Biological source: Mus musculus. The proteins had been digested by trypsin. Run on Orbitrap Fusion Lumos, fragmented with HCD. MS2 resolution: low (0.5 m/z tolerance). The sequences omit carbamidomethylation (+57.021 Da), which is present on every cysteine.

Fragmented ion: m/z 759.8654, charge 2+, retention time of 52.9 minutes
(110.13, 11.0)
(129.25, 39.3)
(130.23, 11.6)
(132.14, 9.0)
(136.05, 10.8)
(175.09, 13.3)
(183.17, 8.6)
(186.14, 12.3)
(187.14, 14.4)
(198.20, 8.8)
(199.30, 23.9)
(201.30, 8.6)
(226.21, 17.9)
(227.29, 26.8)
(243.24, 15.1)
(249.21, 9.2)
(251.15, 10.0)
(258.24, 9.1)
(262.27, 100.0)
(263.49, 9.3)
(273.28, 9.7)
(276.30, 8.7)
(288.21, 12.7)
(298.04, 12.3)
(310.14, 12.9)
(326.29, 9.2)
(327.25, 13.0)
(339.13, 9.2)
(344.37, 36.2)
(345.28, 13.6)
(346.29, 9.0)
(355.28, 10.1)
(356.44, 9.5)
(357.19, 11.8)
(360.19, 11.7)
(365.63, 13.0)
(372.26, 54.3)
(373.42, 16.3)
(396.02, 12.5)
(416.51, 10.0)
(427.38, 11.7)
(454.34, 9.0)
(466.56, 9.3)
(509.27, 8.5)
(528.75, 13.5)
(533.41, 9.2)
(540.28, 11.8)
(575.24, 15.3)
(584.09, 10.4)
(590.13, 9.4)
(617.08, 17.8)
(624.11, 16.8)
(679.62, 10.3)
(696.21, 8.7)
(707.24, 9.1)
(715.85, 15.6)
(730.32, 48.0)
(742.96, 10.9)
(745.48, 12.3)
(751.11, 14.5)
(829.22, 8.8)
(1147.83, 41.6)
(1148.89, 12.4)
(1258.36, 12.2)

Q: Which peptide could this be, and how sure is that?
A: KGSVPDFTFYDSR (99%)

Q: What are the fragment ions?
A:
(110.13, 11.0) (none)
(129.25, 39.3) (none)
(130.23, 11.6) (none)
(132.14, 9.0) (none)
(136.05, 10.8) (imm(Y))
(175.09, 13.3) (y1)
(183.17, 8.6) (none)
(186.14, 12.3) (b2)
(187.14, 14.4) (none)
(198.20, 8.8) (none)
(199.30, 23.9) (none)
(201.30, 8.6) (none)
(226.21, 17.9) (none)
(227.29, 26.8) (none)
(243.24, 15.1) (none)
(249.21, 9.2) (none)
(251.15, 10.0) (none)
(258.24, 9.1) (none)
(262.27, 100.0) (y2)
(263.49, 9.3) (none)
(273.28, 9.7) (b3)
(276.30, 8.7) (none)
(288.21, 12.7) (none)
(298.04, 12.3) (none)
(310.14, 12.9) (none)
(326.29, 9.2) (none)
(327.25, 13.0) (none)
(339.13, 9.2) (none)
(344.37, 36.2) (a4)
(345.28, 13.6) (none)
(346.29, 9.0) (none)
(355.28, 10.1) (b4-NH3)
(356.44, 9.5) (none)
(357.19, 11.8) (none)
(360.19, 11.7) (y3-NH3)
(365.63, 13.0) (none)
(372.26, 54.3) (b4)
(373.42, 16.3) (b4 isotope)
(396.02, 12.5) (none)
(416.51, 10.0) (none)
(427.38, 11.7) (none)
(454.34, 9.0) (none)
(466.56, 9.3) (none)
(509.27, 8.5) (none)
(528.75, 13.5) (none)
(533.41, 9.2) (none)
(540.28, 11.8) (y4)
(575.24, 15.3) (none)
(584.09, 10.4) (none)
(590.13, 9.4) (none)
(617.08, 17.8) (none)
(624.11, 16.8) (y10^2+)
(679.62, 10.3) (none)
(696.21, 8.7) (none)
(707.24, 9.1) (none)
(715.85, 15.6) (none)
(730.32, 48.0) (none)
(742.96, 10.9) (none)
(745.48, 12.3) (none)
(751.11, 14.5) (precursor-H2O^2+)
(829.22, 8.8) (none)
(1147.83, 41.6) (y9)
(1148.89, 12.4) (y9 isotope)
(1258.36, 12.2) (none)